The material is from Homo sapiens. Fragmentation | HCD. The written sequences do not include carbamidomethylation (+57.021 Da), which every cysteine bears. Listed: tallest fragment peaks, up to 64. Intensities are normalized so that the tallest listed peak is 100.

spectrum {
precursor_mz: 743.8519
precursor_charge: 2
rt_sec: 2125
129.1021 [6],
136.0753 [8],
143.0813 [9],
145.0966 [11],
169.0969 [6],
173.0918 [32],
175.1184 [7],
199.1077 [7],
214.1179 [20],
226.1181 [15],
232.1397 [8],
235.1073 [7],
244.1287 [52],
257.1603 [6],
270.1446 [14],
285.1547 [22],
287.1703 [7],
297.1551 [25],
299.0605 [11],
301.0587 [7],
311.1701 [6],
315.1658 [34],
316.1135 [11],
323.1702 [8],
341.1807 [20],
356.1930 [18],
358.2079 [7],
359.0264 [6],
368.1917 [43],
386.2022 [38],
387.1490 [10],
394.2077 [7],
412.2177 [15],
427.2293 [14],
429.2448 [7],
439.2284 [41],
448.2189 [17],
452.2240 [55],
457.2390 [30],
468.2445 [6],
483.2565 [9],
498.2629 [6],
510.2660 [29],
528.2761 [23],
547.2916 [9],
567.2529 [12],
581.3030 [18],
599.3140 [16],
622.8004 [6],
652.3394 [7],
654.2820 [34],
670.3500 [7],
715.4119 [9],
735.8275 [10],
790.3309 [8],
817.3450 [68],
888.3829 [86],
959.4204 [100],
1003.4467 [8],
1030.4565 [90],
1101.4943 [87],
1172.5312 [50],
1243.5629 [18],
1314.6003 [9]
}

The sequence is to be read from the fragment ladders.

Precursor neutral mass is 1485.689 Da (m/z 743.8519, charge state 2+).

y ions read from the C-terminal end; the starting point is water plus a proton (19.018):
y1 175.1184: +156.1006 = R
y2 232.1397: +57.0213 = G
y4 452.2240: +220.0843 = possibly G + Y (order not shown)
y5 567.2529: +115.0289 = D
y6 654.2820: +87.0291 = S
y7 817.3450: +163.0630 = Y
y8 888.3829: +71.0379 = A
y9 959.4204: +71.0375 = A
y10 1030.4565: +71.0361 = A
y11 1101.4943: +71.0378 = A
y12 1172.5312: +71.0369 = A
y13 1243.5629: +71.0317 = A
y14 1314.6003: +71.0374 = A
Step from the final y ion to the whole peptide (MH+): 172.10 = possibly A + T (order not shown)

Series: b; read from: N-terminus; start: a proton (1.007):
b2 173.0918: +172.0845 = possibly A + T (order not shown)
b3 244.1287: +71.0369 = A
b4 315.1658: +71.0371 = A
b5 386.2022: +71.0364 = A
b6 457.2390: +71.0368 = A
b7 528.2761: +71.0371 = A
b8 599.3140: +71.0379 = A
b9 670.3500: +71.0360 = A

Together the steps give (172.0845 Da)AAAAAAAYSD(220.0843 Da)GR, with each open stretch written as its mass.

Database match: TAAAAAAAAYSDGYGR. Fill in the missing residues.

172.0845 Da is TA, whose residues add up to 172.085.
220.0843 Da is GY, whose residues add up to 220.085.
Its calculated mass is 1485.685 Da, and the precursor gives 1485.689.

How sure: confident, 99%
Fragment annotation:
ion	m/z
y1	175.1184
y2	232.1397
y4	452.2240
y5	567.2529
y6	654.2820
y7	817.3450
y8	888.3829
y9	959.4204
y10	1030.4565
y11	1101.4943
y12	1172.5312
y13	1243.5629
y14	1314.6003
b2	173.0918
b3	244.1287
b4	315.1658
b5	386.2022
b6	457.2390
b7	528.2761
b8	599.3140
b9	670.3500
b3-H2O	226.1181
b4-H2O	297.1551
b5-H2O	368.1917
b6-H2O	439.2284
b7-H2O	510.2660
b8-H2O	581.3030
b9-H2O	652.3394
a2	145.0966
a4	287.1703
a5	358.2079
a6	429.2448
internal-AA	143.0813
internal-AAA	214.1179
internal-AY	235.1073
internal-AAAA	285.1547
immonium Y	136.0753